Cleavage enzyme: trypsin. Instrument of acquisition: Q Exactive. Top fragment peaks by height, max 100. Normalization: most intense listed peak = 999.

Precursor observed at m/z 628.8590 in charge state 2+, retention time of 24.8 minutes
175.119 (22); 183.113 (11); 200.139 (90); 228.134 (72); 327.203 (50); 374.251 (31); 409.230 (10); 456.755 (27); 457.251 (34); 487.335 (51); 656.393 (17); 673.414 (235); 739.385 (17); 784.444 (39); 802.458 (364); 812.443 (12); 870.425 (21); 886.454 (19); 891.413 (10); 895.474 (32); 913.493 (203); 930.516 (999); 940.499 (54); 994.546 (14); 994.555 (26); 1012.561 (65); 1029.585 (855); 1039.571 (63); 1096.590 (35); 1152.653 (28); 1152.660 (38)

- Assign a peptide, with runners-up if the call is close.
  NLVQEWLAKR (prob. 99%)

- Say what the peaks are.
  y7 (930.516), y8 (1029.585), y6 (802.458), y5 (673.414), y7-17 (913.493), a2 (200.139), b2 (228.134), y8-17 (1012.561), y4 (487.335), b3 (327.203), y6-18 (784.444), y7-17^2+ (457.251), y3 (374.251), y7-18^2+ (456.755), y1 (175.119), y5-17 (656.393)